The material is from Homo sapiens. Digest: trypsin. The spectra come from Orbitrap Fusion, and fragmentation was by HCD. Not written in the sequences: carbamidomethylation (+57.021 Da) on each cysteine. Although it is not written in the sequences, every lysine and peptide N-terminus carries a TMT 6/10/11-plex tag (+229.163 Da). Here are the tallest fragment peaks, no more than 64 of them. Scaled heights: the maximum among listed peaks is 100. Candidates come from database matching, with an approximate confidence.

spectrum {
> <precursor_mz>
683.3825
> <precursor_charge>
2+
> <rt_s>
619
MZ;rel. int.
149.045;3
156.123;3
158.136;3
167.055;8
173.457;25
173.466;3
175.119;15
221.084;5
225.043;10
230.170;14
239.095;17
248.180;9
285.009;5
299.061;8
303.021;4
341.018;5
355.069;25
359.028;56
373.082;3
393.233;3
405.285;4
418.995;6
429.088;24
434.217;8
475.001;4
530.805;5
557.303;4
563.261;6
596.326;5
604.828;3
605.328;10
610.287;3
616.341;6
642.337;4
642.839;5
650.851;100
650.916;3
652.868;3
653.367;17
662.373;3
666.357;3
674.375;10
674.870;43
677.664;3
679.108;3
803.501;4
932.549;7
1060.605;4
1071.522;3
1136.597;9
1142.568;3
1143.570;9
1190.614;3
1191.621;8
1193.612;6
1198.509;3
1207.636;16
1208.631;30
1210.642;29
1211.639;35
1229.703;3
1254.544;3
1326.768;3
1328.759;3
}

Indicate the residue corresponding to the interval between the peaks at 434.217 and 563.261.
The observed gap, 129.044, agrees with the residue mass of glutamate (E), 129.043.

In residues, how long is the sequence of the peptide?
It has 7 residues.

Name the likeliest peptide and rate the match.
SKEEQMR
Conf.: high
Alternatives: none close

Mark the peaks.
y_1+ 175.119 | y_3+ 434.217 | y_4+ 563.261 | b_3+ 803.501 | b_4+ 932.549 | b_5+ 1060.605 | b_5++ 530.805 | b_6++ 596.326 | parent-H2O++ 674.375 | parent-NH3++ 674.870 | intact tag 230.170

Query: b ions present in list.
b3, b4, b5 and b6.

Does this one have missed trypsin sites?
1, namely after K2.

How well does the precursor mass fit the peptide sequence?
The calculated m/z equals 683.3817; accordingly, the error equals +1.2 ppm.

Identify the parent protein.
Hydrocephalus-inducing protein homolog (HYDIN, Q4G0P3), residues 1912 to 1918.